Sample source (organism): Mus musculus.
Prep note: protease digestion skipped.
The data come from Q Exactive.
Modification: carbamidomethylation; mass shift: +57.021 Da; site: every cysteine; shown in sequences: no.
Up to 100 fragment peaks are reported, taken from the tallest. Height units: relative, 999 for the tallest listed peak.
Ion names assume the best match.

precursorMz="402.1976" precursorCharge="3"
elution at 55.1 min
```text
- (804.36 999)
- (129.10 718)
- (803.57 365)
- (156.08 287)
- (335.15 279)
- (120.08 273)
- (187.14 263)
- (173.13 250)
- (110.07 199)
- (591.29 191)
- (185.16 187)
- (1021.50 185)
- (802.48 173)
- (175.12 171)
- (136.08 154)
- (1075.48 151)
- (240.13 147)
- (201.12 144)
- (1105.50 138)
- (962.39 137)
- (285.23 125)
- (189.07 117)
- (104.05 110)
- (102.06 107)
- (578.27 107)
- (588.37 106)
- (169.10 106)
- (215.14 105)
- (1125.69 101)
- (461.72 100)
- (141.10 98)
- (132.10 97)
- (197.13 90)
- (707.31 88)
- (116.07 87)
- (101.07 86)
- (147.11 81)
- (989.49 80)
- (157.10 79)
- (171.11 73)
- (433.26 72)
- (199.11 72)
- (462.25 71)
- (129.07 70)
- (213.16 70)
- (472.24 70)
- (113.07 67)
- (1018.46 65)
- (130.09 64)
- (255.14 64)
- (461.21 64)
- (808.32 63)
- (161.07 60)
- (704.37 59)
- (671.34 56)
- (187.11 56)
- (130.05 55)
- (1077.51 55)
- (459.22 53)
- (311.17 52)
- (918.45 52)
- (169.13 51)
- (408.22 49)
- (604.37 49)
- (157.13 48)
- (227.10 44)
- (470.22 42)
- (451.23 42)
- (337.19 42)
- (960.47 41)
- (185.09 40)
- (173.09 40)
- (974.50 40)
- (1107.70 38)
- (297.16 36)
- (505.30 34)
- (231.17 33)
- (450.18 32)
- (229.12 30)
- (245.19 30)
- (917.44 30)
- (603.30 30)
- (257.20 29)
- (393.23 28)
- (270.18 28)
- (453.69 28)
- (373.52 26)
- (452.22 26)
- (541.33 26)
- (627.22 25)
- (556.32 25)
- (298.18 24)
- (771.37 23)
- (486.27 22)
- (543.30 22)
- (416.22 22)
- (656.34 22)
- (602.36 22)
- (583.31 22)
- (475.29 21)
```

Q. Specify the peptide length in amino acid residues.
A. A total of 10 residues.

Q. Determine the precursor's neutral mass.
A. (m/z − 1.00728) × 3 = 1203.571 Da.

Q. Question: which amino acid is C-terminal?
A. Arginine, written R.

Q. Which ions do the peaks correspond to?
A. 175.12 y1 | 335.15 y2 | 450.18 y3 | 578.27 y4 | 707.31 y5 | 804.36 y6 | 917.44 y7 | 459.22 y7(2+) | 1105.50 y9 | 157.10 b2 | 129.10 a2 | 102.06 immonium E | 104.05 immonium M

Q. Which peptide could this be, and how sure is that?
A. VGMLPEKDCR (high)
Looks chimeric with: APAAPAPAEKTPVKKK, charge 4, m/z 401.74; its peaks: 147.11 y1 | 169.10 b2 | 240.13 b3 | 311.17 b4 | 408.22 b5 | 1125.69 y10